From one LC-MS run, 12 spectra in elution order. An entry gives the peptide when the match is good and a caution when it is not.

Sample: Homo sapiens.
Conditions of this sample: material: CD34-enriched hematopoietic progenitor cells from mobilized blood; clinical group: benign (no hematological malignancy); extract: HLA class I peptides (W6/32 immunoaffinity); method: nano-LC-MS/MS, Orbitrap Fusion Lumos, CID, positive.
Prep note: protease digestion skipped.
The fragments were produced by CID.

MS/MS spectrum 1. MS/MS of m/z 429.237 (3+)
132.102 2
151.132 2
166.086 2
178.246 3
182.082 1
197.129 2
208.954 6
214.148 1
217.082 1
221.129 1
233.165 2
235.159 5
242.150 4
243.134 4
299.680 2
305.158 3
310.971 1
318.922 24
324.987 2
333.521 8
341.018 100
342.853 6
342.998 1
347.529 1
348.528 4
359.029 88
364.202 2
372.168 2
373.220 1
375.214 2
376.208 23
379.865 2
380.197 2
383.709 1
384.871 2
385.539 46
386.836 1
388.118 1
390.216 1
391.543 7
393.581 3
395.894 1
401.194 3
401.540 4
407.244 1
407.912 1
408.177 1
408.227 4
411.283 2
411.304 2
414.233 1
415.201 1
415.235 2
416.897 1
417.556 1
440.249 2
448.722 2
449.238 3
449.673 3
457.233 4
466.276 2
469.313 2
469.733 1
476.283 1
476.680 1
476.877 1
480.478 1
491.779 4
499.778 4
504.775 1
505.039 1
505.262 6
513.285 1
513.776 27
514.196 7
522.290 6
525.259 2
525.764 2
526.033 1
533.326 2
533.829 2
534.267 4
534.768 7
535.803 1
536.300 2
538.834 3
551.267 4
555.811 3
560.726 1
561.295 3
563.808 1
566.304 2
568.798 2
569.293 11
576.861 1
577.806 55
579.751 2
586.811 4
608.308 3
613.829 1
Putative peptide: RRREEEGLQL - 0.55; alternatively RRREEEGIQL - 0.30
Matched peaks (first sequence): y1 at 132.102, b3 at 469.313, b3++ at 235.159, b4++ at 299.680, b5++ at 364.202, b7++ at 457.233, b8++ at 513.776, b9++ at 577.806, y2-H2O at 242.150, y2-NH3 at 243.134, b7-NH3++ at 448.722, b8-H2O++ at 504.775, b8-NH3++ at 505.262, b9-H2O++ at 568.798, b9-NH3++ at 569.293

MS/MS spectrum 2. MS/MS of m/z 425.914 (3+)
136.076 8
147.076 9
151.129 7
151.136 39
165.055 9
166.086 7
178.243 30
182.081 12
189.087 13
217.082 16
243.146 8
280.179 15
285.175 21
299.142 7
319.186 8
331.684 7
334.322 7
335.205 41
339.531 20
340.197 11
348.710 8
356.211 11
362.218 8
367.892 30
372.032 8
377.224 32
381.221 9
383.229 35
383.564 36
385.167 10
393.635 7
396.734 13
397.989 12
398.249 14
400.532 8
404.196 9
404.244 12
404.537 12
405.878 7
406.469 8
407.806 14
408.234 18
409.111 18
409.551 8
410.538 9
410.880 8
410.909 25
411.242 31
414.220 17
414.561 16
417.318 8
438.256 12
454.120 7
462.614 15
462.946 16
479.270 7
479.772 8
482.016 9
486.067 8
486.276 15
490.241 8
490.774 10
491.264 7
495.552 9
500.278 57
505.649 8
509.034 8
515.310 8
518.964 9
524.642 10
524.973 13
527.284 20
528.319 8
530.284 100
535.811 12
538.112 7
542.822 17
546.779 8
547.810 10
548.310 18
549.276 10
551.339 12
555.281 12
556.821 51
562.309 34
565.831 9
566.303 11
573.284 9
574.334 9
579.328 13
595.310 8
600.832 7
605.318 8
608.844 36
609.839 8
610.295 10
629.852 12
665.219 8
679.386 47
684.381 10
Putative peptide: unknown

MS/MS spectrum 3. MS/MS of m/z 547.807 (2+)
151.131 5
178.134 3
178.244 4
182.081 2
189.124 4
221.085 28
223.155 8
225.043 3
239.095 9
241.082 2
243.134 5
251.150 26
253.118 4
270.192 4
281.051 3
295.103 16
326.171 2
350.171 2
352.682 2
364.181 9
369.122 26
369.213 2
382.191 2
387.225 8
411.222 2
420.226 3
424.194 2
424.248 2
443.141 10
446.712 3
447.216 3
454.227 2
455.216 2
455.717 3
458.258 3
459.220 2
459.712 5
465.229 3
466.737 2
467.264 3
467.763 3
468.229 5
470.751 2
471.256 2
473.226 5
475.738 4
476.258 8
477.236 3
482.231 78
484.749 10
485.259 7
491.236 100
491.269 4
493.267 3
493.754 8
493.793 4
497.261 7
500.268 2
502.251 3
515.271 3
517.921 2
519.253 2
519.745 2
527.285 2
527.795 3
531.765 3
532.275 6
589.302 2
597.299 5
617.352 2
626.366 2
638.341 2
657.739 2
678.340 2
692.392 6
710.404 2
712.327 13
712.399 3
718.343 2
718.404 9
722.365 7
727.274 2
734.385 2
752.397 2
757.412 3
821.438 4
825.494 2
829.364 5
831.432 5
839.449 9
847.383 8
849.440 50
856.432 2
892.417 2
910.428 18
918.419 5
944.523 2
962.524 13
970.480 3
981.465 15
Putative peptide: none found

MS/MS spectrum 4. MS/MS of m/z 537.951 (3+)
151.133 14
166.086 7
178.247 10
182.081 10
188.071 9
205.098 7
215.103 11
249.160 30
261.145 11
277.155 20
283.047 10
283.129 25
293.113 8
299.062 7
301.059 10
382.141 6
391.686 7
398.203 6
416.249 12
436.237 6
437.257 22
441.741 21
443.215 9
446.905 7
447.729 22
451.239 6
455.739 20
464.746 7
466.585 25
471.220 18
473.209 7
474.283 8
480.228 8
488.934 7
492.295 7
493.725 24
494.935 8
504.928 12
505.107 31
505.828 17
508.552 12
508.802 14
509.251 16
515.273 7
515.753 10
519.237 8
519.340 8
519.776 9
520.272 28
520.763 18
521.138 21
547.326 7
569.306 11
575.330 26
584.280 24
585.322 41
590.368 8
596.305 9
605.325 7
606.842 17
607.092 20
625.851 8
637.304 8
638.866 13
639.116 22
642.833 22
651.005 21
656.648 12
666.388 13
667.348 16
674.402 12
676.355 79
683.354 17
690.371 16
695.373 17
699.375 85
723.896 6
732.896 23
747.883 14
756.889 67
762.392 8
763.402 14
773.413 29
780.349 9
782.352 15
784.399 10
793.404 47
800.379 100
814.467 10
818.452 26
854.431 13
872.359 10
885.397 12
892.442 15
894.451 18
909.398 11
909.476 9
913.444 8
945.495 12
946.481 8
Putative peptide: VDLDKKETVWHLE - 0.99
Bond coverage: 11 of 12
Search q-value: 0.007
Protein match: HLA class II histocompatibility antigen, DP alpha 1 chain (HLA-DPA1, P20036)
Position in protein: 65-77
Species: Homo sapiens
Order taken from the database: none
Matched peaks: y2 at 261.145, y3 at 398.203, y4 at 584.280, y5 at 683.354, y6 at 784.399, y7 at 913.444, y9++ at 585.322, y10++ at 642.833, y11++ at 699.375, y11+++ at 466.585, y12++ at 756.889, y12+++ at 504.928, b2 at 215.103, b4 at 443.215, b11++ at 676.355, b12++ at 732.896, y11-H2O++ at 690.371, y12-H2O++ at 747.883, b5-H2O++ at 277.155, b11-H2O++ at 667.348, b12-H2O++ at 723.896
Further peaks fit a co-eluting peptide: QEGSVTRLW [z=2] - y1 at 205.098, y3 at 474.283, y4 at 575.330, y5 at 674.402, y7 at 818.452

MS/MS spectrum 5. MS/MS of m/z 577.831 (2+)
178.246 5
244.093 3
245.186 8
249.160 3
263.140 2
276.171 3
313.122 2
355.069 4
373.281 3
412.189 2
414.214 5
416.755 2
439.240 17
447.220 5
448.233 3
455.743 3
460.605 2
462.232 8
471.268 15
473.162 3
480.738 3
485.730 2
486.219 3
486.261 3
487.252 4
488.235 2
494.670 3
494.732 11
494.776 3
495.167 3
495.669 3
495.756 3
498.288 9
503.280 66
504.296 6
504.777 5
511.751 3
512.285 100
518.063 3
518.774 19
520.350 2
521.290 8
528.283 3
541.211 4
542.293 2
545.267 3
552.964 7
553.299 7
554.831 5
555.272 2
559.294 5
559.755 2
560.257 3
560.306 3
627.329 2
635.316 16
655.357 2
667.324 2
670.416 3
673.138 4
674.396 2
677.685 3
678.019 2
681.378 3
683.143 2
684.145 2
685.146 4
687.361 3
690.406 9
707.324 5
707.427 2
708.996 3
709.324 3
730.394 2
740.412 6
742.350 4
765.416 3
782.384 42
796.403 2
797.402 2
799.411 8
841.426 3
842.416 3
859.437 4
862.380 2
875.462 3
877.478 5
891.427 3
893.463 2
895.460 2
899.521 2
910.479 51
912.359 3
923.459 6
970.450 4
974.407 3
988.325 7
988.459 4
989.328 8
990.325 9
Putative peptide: YRESVFKLL - 0.75
Matched peaks: y2 at 245.186, y3 at 373.281, y4 at 520.350, b5 at 635.316, b6 at 782.384, b7 at 910.479, b7++ at 455.743, b8++ at 512.285, b8-H2O++ at 503.280, internal-FK at 276.171

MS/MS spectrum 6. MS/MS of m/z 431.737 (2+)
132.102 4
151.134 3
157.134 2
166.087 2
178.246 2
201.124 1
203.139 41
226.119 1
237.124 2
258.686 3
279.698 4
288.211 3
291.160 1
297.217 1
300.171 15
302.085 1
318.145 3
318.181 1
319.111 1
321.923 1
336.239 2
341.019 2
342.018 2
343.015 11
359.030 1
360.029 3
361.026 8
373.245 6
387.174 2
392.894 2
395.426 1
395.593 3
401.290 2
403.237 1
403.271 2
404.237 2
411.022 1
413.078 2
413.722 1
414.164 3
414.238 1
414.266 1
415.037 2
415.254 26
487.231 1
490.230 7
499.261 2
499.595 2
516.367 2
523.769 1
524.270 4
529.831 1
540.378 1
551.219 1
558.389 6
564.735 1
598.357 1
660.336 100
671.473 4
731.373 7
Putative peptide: TYPQGLAL - 0.65; alternatively NFIDGLAI - 0.05
Matched peaks (first sequence): y1 at 132.102, y2 at 203.139, y4 at 373.245, y6 at 598.357, b4 at 490.230, b6 at 660.336, b7 at 731.373, a2 at 237.124, internal-PQ at 226.119

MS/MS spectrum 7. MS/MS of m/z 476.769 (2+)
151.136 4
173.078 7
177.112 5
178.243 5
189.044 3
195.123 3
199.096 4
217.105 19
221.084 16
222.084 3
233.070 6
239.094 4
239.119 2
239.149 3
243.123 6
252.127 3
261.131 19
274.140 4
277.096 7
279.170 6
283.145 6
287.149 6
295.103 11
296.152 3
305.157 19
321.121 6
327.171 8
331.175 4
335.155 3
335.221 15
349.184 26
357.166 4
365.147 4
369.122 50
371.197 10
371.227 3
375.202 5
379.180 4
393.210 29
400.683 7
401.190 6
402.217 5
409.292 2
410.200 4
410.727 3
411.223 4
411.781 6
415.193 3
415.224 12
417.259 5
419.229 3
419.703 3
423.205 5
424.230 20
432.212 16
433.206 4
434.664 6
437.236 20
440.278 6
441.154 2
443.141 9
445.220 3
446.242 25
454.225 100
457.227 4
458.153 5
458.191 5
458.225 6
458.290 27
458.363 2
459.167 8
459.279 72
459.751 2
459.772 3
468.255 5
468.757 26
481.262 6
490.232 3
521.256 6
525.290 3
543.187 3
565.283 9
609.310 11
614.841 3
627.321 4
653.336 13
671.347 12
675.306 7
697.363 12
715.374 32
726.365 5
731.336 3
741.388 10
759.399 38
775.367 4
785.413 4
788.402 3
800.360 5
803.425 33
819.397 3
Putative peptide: no peptide assigned

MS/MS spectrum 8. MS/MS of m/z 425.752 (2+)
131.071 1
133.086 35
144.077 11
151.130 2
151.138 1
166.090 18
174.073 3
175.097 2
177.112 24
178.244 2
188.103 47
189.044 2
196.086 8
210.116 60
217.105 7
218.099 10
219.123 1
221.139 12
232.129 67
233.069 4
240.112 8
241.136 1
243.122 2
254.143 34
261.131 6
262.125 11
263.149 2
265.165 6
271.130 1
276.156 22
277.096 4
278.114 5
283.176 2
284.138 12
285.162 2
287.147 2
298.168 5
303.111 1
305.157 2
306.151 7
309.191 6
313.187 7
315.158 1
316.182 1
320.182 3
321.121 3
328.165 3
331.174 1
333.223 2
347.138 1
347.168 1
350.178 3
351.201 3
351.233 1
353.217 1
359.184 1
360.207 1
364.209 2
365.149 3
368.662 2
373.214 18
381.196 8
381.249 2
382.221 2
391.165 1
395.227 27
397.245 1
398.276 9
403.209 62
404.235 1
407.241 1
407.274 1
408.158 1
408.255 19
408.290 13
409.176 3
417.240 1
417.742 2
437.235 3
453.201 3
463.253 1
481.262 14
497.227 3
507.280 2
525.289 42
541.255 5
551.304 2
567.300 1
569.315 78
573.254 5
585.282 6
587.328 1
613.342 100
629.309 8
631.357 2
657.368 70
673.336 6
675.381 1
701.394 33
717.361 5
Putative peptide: unidentified

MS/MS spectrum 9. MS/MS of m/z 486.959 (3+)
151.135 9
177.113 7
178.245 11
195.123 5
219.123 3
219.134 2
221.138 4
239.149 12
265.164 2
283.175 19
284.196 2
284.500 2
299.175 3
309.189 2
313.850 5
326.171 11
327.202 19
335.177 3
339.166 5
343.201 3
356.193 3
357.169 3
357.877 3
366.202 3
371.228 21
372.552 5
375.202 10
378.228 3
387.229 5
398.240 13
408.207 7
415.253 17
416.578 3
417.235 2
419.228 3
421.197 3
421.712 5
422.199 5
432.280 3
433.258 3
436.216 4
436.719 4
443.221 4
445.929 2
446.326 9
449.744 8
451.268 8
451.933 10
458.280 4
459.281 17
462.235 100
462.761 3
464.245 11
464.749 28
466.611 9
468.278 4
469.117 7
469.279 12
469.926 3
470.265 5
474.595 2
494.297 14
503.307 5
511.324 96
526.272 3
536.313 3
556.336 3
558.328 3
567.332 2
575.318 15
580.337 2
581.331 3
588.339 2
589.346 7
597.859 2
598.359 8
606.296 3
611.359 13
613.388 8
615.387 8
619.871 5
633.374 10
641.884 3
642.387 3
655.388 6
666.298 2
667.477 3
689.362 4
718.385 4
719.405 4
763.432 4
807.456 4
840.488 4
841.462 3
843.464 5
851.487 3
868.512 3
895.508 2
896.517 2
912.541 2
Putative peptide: no peptide assigned
A peptide near this m/z would explain some peaks: GLLNISWGL [z=2] - b3 at 284.196, y3 at 375.202, b4 at 398.240, y4 at 462.235, b5 at 511.324, y5 at 575.318, b6 at 598.359, y6 at 689.362, b8 at 841.462

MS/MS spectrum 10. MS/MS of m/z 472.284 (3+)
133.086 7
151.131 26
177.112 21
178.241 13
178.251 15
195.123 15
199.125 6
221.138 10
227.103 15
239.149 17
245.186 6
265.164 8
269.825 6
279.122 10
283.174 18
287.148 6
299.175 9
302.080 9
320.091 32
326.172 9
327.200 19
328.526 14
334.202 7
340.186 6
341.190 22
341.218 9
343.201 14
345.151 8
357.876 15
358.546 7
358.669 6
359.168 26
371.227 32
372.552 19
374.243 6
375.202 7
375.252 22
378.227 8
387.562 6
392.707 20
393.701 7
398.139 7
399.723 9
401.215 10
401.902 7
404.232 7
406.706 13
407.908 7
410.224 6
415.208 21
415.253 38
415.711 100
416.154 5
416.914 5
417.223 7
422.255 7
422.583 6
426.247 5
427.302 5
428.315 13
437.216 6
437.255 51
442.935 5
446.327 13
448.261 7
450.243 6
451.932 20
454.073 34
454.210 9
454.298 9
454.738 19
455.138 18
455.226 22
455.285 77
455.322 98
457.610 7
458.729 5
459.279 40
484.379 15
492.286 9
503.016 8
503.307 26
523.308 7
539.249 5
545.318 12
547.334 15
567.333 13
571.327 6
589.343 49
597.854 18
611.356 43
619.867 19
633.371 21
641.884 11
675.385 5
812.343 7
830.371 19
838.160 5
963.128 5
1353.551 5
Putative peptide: unidentified

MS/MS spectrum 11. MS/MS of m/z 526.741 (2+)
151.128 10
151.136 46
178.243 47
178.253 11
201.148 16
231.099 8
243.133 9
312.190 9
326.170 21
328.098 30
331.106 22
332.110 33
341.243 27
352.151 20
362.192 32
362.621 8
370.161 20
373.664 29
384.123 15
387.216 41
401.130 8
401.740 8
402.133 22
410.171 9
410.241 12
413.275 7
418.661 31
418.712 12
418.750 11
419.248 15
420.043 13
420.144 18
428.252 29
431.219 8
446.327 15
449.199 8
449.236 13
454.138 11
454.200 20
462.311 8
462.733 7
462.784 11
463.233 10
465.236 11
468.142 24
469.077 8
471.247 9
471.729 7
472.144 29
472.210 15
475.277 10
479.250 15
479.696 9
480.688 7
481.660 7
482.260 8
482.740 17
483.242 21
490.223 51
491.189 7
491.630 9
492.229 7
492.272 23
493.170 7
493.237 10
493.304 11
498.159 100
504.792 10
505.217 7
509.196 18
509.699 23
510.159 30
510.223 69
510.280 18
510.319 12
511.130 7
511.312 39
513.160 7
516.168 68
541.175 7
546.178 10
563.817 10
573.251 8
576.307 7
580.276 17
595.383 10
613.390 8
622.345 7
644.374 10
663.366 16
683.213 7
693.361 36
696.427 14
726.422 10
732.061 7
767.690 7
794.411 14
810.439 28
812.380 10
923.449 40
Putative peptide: unassigned

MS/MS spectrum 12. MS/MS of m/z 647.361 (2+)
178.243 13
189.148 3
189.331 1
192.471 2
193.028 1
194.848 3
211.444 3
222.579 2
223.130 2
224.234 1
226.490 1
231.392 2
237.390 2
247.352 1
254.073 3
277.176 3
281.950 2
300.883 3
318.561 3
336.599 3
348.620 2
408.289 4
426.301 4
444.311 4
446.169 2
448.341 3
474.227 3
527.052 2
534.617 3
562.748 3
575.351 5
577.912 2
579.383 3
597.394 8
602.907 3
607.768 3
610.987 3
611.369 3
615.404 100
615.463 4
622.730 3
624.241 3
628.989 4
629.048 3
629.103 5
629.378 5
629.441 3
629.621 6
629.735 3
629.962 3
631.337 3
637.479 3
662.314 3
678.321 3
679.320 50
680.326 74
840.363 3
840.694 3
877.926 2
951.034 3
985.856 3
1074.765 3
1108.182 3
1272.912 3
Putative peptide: no peptide assigned